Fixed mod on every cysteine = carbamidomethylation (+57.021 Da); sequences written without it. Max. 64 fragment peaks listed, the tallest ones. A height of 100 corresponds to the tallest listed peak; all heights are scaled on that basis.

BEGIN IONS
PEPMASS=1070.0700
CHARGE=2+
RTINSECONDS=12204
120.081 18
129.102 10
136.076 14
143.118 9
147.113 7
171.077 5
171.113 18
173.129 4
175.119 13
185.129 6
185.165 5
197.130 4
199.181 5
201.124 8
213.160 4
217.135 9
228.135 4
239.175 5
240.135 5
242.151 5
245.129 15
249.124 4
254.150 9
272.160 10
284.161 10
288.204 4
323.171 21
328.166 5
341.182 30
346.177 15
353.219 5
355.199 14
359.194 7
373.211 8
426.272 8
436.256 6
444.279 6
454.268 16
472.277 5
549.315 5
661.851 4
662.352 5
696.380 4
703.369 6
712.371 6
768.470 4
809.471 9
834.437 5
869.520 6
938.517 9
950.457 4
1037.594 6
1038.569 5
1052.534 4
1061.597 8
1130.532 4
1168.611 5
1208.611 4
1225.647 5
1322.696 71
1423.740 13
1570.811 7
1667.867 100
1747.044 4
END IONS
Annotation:
* 175.119 = y1 +R
* 288.204 = y2 +I
* 549.315 = y4 +NF
* 696.380 = y5 +F
* 809.471 = y6 +L
* 938.517 = y7 +E
* 1168.611 = y9 +MV
* 1225.647 = y10 +G
* 1322.696 = y11 +P
* 661.851 = y11++
* 1423.740 = y12 +T
* 712.371 = y12++
* 1570.811 = y13 +F
* 1667.867 = y14 +P
* 834.437 = y14++
* 171.113 = b2 +AV
* 272.160 = b3 +T
* 359.194 = b4 +S
* 472.277 = b5 +L
* 1208.611 = y10-NH3
* 703.369 = y12-H2O++
* 254.150 = b3-H2O
* 341.182 = b4-H2O
* 454.268 = b5-H2O
* 143.118 = a2
* 444.279 = a5
* 173.129 = int(VT-CO)
* 201.124 = int(VT)
* 217.135 = int(PF-CO)
* 245.129 = int(PF)
* 249.124 = int(FT)
* 328.166 = int(PFT-H2O)
* 346.177 = int(PFT)
* 120.081 = imm. F
* 662.352 = y11++ M+1
ID: AVTSLPFTPGMVELFNFIR - 99%
Monoisotopic mass: 2138.1234 Da | Share of listed intensity explained: 71% | Cleavages seen: 15 of 18 | Source protein: Pyridoxal phosphate phosphatase PHOSPHO2 (PHOSPHO2, Q8TCD6) | Residues: 68-86 | Residues whose order the peaks leave open: A1-V2, M11-V12, N16-F17

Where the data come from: The sample is from Homo sapiens. Recorded for this sample: run type: fraction series; strain: HEK293; material: cells; dose: 250 µg peptide; fraction: 05. The protein sample was treated with trypsin for digestion. The technique used to fragment the peptides was HCD.